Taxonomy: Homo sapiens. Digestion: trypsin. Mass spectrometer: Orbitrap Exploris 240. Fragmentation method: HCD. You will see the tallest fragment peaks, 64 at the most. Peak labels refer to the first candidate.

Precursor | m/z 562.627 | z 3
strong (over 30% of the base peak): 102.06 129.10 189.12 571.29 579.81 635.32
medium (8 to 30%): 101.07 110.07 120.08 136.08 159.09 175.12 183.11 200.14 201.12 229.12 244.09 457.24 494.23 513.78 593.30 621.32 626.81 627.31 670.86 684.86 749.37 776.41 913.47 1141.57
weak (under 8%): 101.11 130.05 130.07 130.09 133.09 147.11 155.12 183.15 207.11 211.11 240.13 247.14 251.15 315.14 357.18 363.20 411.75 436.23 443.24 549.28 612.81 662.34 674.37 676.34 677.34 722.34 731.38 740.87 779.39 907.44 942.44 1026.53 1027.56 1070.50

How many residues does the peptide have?
14 residues in total.

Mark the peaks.
mz,ion
189.12,y2
662.34,y11 2+
779.39,y13 2+
200.14,b2
363.20,b3
549.28,b4
677.34,b5
776.41,b6
913.47,b7
457.24,b7 2+
513.78,b8 2+
1141.57,b9
571.29,b9 2+
635.32,b10 2+
684.86,b11 2+
749.37,b12 2+
183.11,b2-NH3
626.81,b10-NH3 2+
676.34,b11-NH3 2+
740.87,b12-NH3 2+
101.11,a1
201.12,int LD-CO
229.12,int LD
244.09,int DQ
251.15,int HL
315.14,int WQ
357.18,int LDQ
494.23,int HLDQ
101.07,imm(Q)
102.06,imm(E)
110.07,imm(H)
136.08,imm(Y)
159.09,imm(W)
627.31,b10-NH3 2+ 13C

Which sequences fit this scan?
- KAYWQVHLDQVEVA [very high]